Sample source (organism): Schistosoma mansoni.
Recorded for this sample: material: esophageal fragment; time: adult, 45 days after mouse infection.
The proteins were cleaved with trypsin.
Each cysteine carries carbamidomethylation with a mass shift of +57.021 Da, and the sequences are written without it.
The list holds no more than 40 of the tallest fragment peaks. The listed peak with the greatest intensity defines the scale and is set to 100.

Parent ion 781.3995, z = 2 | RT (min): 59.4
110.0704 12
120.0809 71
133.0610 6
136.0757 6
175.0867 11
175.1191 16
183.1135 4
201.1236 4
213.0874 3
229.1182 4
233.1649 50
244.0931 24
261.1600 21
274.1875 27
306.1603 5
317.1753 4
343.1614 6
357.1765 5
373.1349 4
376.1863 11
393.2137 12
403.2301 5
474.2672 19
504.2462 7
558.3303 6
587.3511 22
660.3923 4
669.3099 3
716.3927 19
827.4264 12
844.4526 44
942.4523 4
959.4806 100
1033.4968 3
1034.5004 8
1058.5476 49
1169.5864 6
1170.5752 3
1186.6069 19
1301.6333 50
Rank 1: FLDQVDQEIAEVR
Conf.: 99%
Explained intensity: 87%
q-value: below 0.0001
Observed mass: 1560.784 Da
Fragment annotation: 120.0809 [imm. F], 175.1191 [y1], 201.1236 [int LD-28], 229.1182 [int LD], 233.1649 [a2], 244.0931 [int DQ], 261.1600 [b2], 274.1875 [y2], 343.1614 [int DQV], 357.1765 [int LDQ], 373.1349 [int DQE], 376.1863 [b3], 403.2301 [y3], 474.2672 [y4], 504.2462 [b4], 587.3511 [y5], 716.3927 [y6], 827.4264 [y7-17], 844.4526 [y7], 942.4523 [y8-17], 959.4806 [y8], 1058.5476 [y9], 1169.5864 [y10-17], 1186.6069 [y10], 1301.6333 [y11]